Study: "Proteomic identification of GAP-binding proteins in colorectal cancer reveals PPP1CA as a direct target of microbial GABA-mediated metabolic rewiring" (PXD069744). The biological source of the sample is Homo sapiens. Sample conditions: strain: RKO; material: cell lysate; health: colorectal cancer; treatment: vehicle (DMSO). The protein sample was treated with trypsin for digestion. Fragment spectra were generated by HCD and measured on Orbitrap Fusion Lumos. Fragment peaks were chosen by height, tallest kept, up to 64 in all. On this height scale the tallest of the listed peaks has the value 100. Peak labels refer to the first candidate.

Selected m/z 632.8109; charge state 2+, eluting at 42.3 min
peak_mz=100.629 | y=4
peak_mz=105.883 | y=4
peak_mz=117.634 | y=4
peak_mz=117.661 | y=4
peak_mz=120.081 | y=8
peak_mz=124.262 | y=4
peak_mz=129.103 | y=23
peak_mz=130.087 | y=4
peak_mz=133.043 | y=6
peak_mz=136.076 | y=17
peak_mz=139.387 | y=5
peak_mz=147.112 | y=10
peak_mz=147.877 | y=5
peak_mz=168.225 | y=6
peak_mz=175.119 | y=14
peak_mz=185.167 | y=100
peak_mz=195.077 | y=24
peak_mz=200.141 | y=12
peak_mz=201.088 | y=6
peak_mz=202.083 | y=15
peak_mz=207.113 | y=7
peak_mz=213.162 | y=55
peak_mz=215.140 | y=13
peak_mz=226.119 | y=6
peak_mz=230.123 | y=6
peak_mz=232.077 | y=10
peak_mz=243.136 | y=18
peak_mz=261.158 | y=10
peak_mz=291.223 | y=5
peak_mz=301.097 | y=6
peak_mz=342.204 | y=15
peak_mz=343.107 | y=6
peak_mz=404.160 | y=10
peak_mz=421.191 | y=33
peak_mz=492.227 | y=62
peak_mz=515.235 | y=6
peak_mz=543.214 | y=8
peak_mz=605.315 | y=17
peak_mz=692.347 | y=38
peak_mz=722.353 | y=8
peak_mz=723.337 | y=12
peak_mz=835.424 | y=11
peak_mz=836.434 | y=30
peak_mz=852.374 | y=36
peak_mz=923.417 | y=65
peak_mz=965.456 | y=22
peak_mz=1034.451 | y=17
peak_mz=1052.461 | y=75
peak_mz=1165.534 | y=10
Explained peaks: 129.103 (y1-H2O), 130.087 (y1-NH3), 133.043 (C(cam) immonium), 147.112 (y1), 185.167 (a2), 201.088 (int EA), 213.162 (b2), 215.140 (int LE-CO), 232.077 (int AC[Carbamidomethyl]), 243.136 (int LE), 261.158 (y2), 342.204 (b3), 404.160 (y3-NH3), 421.191 (y3), 492.227 (y4), 605.315 (y5), 692.347 (y6), 852.374 (y7), 923.417 (y8), 1034.451 (y9-H2O), 1052.461 (y9), 1165.534 (y10)
Call: VLEAC[Carbamidomethyl]SIAC[Carbamidomethyl]NK [0.99]
Precursor error: +9.6 ppm | Bond coverage: 10 of 10 | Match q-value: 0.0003 | Precursor neutral mass: 1263.607 Da